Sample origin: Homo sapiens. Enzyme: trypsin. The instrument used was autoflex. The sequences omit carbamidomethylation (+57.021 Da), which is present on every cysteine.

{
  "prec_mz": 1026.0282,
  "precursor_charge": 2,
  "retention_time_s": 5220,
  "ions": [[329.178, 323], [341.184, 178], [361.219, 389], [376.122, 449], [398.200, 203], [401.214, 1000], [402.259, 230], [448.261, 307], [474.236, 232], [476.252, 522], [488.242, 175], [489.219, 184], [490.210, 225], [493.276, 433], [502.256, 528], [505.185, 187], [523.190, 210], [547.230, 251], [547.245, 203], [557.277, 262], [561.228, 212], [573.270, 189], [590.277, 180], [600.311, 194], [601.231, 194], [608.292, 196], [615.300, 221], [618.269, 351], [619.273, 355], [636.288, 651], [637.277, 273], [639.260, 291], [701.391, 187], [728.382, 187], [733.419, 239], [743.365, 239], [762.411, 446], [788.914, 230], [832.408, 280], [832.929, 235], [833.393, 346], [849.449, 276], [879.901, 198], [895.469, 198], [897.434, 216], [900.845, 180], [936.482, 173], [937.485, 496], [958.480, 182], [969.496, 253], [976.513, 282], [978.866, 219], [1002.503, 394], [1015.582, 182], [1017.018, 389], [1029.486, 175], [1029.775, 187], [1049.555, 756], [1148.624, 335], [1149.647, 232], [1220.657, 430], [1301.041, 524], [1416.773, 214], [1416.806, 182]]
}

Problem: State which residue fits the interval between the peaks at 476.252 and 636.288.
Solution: Measured gap 160.036 versus residue mass 160.031: a match to cysteine (C) with carbamidomethylation.

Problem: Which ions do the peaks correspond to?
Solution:
401.21 → y3
476.25 → b5
502.26 → y4
618.27 → b6-H2O
636.29 → b6
762.41 → y6
832.41 → b8
849.45 → y7
936.48 → y8
969.50 → y18++
1002.50 → b10
1017.02 → precursor-H2O++
1049.56 → y9
1148.62 → y10

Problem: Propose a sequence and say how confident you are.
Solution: LFGASCPVAVLSSFLTPER, near certain, 99%

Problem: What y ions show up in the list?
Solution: y3, y4, y6, y7, y8, y9, y10 and y18.

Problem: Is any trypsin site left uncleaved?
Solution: Zero missed sites.

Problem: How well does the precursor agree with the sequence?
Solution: m/z (calc) = 1026.0352; error = -6.8 ppm.